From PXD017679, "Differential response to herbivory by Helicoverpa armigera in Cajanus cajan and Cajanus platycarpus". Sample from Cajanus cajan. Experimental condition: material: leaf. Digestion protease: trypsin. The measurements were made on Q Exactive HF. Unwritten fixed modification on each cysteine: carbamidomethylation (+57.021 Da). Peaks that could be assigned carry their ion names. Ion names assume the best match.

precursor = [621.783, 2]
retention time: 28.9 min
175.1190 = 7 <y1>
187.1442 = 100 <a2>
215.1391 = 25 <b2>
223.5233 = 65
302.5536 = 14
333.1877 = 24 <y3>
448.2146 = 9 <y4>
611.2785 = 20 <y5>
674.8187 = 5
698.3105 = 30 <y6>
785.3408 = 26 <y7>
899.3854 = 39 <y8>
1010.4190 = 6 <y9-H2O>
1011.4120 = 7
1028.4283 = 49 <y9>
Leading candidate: TLENSSYDASR 99%
Mods: none | Calculated mass: 1241.5524 Da | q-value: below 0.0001 | Precursor neutral mass: 1241.551 Da | Order not fixed by the main ion series: T1-L2, A9-S10